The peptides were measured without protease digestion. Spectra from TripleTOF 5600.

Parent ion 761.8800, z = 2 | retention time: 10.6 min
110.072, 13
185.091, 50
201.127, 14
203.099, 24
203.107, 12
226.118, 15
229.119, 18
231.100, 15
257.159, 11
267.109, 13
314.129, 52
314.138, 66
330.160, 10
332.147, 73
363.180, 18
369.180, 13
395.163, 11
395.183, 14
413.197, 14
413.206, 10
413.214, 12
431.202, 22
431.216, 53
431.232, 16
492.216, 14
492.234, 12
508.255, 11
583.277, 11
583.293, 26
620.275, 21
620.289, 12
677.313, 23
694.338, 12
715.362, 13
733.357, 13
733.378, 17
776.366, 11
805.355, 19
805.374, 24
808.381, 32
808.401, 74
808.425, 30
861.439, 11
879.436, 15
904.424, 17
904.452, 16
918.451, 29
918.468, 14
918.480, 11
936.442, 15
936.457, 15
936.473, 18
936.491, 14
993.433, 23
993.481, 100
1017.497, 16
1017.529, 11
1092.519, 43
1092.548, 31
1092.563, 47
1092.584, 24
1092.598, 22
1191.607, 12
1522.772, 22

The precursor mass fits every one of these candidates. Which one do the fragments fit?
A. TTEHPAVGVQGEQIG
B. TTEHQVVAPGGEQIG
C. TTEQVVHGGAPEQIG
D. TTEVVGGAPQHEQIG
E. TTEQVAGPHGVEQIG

The answer is D. Totals of matched b and y ions: 3 for A, 3 for B, 3 for C, 9 for D and 3 for E.

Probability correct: 0.99
Fragment matches: 110.072 imm H; 185.091 b2-H2O; 226.118 internal PQ; 229.119 internal EV; 231.100 internal TE; 267.109 internal HE; 314.138 b3-H2O; 332.147 b3; 363.180 internal PQH; 413.206 b4-H2O; 431.216 b4; 508.255 internal HEQI; 715.362 b8; 808.401 y7; 879.436 y8; 918.451 y9-H2O; 936.457 y9; 993.481 y10; 1092.548 y11; 1191.607 y12